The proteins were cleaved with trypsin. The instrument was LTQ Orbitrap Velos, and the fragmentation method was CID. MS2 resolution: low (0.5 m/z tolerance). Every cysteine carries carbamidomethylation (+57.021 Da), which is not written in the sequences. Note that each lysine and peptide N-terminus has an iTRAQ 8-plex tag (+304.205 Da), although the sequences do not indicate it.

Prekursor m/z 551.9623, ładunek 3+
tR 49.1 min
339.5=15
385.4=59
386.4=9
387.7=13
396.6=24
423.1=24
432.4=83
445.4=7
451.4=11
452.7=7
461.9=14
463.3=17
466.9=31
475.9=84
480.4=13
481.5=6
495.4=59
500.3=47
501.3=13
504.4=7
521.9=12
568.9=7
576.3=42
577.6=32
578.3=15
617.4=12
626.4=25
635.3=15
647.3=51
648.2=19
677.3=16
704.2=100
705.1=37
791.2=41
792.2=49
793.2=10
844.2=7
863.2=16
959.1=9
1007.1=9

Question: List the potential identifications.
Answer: GTITDASGFDPLR
Match confidence: 0.99

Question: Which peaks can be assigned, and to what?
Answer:
704.2,y6
475.9,b7 2+
432.4,b6 2+
385.4,y3
495.4,b8-H2O 2+
647.3,y5
792.2,b5
500.3,y4
576.3,b3
791.2,y7
705.1,y6 iso1
577.6,b9 2+
466.9,b7-H2O 2+
626.4,b10-H2O 2+
396.6,y7 2+ or b5 2+
648.2,y5 iso1
463.3,b2
677.3,b4
635.3,b10 2+
501.3,y4 iso1
793.2,b5 iso1
386.4,y3 iso1
504.4,b8 2+
568.9,b9-H2O 2+

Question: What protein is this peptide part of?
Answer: Annexin (Anxa11, F7FLB7, Rattus norvegicus), residues 293 to 305.

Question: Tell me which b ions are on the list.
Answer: b2, b3, b4, b5, b6, b7, b8, b9 and b10.

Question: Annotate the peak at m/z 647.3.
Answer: The ion observed at m/z 647.3 is y5. It represents the last 5 residues (FDPLR), charge 1+.

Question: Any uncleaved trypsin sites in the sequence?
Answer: Missed cleavages: none.